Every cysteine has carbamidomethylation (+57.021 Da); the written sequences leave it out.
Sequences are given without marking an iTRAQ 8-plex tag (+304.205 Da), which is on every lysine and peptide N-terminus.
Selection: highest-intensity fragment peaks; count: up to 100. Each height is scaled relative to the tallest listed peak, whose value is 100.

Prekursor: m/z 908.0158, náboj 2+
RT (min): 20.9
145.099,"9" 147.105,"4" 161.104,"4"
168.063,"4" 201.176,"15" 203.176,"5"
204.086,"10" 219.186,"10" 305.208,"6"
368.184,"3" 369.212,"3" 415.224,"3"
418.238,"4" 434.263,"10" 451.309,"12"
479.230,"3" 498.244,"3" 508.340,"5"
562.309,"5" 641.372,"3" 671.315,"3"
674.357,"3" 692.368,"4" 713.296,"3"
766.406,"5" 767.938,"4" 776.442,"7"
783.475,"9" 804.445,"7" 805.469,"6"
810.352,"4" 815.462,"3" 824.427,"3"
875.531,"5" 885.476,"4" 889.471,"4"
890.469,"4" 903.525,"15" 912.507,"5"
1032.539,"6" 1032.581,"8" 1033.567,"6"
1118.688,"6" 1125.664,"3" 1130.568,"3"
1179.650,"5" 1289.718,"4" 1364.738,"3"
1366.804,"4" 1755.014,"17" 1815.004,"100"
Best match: EQELVEFQGK
Reliability: 99%
Also possible: none in contention
Chemical formula: C67[13C]14H131N19[15N]2O25
Explained intensity: 17%
Backbone bonds with an ion: 6 of 9
Observed mass: 1814.017 Da
Order taken from the database: E3-L4, F7-Q8, G9-K10
Matched peaks: 434.26 -> b1 | 508.34 -> y2 | 562.31 -> b2 | 783.48 -> y4 | 804.45 -> b4 | 903.53 -> b5 | 912.51 -> y5 | 1032.54 -> b6 | 1364.74 -> y9-NH3

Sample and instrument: Sample organism: Arachis hypogaea. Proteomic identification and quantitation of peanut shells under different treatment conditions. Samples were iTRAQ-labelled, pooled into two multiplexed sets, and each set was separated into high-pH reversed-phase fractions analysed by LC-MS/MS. Digestion of the proteins employed trypsin. The data come from TripleTOF 5600.